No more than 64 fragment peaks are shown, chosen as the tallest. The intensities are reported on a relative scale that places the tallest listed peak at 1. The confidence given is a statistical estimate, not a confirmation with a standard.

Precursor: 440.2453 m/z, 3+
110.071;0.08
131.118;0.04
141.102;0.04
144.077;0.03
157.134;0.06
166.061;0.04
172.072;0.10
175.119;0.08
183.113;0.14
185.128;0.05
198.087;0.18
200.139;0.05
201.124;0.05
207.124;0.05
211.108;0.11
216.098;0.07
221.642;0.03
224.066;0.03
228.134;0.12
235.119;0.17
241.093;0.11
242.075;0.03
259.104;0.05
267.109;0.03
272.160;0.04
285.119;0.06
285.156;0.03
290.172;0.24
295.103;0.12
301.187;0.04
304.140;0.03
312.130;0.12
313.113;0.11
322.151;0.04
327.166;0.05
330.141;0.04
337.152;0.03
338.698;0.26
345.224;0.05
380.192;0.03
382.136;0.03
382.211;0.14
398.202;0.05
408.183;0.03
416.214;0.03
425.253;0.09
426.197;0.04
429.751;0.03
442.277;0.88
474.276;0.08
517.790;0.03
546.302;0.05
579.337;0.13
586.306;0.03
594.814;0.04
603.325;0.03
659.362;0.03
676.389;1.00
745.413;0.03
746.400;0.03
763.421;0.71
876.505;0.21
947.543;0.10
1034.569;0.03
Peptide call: INGSALSPHPGLR
Assignment confidence: very strong, 99%
Elemental formula: C57H95N19O17
Error: -1.0 ppm
Share of listed intensity explained: 86%
Stretches of unproven order: G11-L12
What each peak is: 175.12 = y1; 345.22 = y3; 442.28 = y4; 221.64 = y4²⁺; 579.34 = y5; 290.17 = y5²⁺; 676.39 = y6; 338.70 = y6²⁺; 763.42 = y7; 382.21 = y7²⁺; 876.51 = y8; 947.54 = y9; 474.28 = y9²⁺; 1034.57 = y10; 517.79 = y10²⁺; 546.30 = y11²⁺; 603.33 = y12²⁺; 228.13 = b2; 285.16 = b3; 425.25 = y4-NH3; 659.36 = y6-NH3; 745.41 = y7-H2O; 746.40 = y7-NH3; 429.75 = y8-H2O²⁺; 594.81 = y12-NH3²⁺; 211.11 = b2-NH3; 426.20 = b5-NH3; 200.14 = a2; 144.08 = int NG-CO; 157.13 = int AL-CO; 172.07 = int NG; 183.11 = int LS-H2O; 185.13 = int AL; 198.09 = int GSA-H2O; 201.12 = int LS; 207.12 = int PH-CO; 216.10 = int GSA; 235.12 = int PH; 241.09 = int NGS-H2O; 259.10 = int NGS; 272.16 = int SAL; 304.14 = int SPH-H2O; 322.15 = int SPH; 330.14 = int NGSA; 110.07 = immonium H

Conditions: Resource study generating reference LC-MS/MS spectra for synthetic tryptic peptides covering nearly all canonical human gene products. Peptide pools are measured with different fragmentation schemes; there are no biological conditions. Sample details: run type: standard. Dissociation method: HCD. These are synthetic peptides, not a digest.